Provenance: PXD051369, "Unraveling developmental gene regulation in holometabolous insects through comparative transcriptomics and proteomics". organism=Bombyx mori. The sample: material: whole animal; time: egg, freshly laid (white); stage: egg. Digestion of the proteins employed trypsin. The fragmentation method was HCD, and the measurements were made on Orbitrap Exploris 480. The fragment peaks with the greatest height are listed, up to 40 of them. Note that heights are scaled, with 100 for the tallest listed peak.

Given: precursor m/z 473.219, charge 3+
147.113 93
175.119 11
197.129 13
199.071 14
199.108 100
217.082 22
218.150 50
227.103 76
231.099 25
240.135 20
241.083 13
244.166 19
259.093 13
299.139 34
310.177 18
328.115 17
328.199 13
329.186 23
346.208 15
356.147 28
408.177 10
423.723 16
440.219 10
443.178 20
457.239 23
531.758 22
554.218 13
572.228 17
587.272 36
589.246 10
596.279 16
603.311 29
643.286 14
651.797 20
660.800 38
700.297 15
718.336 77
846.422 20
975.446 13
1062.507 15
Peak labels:
147.11  y1
218.15  y2
346.21  y3
603.31  y5
718.34  y6
423.72  y7^2
1062.51  y9
531.76  y9^2
596.28  y10^2
660.80  y11^2
227.10  b2
356.15  b3
443.18  b4
408.18  b7^2
328.20  y3-H2O
329.19  y3-NH3
457.24  y4-NH3
587.27  y10-H2O^2
651.80  y11-H2O^2
199.11  a2
199.07  internal ES-H2O
217.08  internal ES
231.10  internal EE-CO
241.08  internal EE-H2O
259.09  internal EE
Candidates, best first:
- PEESEKDEQQAK (0.99)
Calculated mass: 1416.6369 Da; Matched intensity: 77%; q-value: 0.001; Neutral mass: 1416.635 Da; Specificity: one end was not made by the enzyme